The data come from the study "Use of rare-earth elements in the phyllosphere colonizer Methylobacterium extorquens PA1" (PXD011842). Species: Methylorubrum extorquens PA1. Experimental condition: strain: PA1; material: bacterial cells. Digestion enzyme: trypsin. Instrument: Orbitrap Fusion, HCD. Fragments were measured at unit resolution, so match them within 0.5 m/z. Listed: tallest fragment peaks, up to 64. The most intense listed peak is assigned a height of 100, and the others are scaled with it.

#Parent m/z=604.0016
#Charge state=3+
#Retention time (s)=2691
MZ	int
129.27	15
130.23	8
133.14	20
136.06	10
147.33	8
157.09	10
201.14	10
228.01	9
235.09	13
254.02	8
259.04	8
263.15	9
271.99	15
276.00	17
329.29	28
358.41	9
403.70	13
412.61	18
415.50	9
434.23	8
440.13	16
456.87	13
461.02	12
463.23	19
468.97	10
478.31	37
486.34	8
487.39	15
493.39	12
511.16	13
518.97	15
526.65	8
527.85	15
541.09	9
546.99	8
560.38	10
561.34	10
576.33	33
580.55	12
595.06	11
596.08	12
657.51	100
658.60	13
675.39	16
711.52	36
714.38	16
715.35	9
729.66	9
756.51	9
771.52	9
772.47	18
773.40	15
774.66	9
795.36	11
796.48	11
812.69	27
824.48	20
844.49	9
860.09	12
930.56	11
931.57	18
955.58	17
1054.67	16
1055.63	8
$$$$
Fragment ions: y_1 (147.33) | y_6 (560.38) | y_7 (657.51) | y_8 (756.51) | b_8 (824.48) | b_9 (955.58) | b_9(2+) (478.31) | b_10 (1054.67) | b_10(2+) (527.85) | y_1-H2O (129.27) | y_5-NH3 (486.34) | b_4-NH3 (463.23) | b_10-H2O(2+) (518.97) | y_7 isotope (658.60) | b_10 isotope (1055.63)
Peptide: KVHDSVSAMVVPGSGLVK - very likely
Modifications: none
Formula: C79H136N22O24S
Error: +0.6 ppm
Intensity explained: 32%
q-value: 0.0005
Precursor neutral mass: 1808.983 Da
Residues whose order the peaks leave open: K1-A8, G13-V17